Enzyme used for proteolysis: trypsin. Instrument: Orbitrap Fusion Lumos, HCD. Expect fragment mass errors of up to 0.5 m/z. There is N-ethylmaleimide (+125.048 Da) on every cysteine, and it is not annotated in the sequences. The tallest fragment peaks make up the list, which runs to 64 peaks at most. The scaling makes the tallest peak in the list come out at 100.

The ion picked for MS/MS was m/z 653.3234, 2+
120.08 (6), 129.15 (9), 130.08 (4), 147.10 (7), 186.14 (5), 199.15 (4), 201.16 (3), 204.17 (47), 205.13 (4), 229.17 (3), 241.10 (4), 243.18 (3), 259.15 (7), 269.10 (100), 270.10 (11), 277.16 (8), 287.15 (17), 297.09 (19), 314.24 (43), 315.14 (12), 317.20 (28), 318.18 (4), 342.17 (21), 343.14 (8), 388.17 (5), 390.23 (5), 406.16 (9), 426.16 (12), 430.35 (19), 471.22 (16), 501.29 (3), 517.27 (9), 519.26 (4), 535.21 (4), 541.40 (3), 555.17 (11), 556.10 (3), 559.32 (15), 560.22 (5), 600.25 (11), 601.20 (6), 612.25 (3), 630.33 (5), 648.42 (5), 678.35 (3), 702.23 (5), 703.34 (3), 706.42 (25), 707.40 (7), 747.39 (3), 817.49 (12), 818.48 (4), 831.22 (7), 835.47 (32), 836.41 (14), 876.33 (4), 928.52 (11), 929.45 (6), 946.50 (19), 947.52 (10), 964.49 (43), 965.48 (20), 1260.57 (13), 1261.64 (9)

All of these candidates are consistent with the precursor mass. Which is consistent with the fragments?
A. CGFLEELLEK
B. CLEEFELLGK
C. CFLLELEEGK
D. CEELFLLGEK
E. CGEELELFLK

Best fit: B
Tally of matched b and y ions: 1 for A, 13 for B, 3 for C, 5 for D and 1 for E.

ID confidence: very high, 99%
Annotated peaks:
  120.08 imm F
  129.15 y1-H2O
  147.10 y1
  186.14 y2-H2O
  201.16 a1
  204.17 y2
  314.24 a2
  317.20 y3
  342.17 b2
  430.35 y4
  471.22 b3
  541.40 y5-H2O
  559.32 y5
  560.22 y5 isotope
  600.25 b4
  706.42 y6
  707.40 y6 isotope
  747.39 b5
  817.49 y7-H2O
  835.47 y7
  836.41 y7 isotope
  876.33 b6
  946.50 y8-H2O
  964.49 y8
  965.48 y8 isotope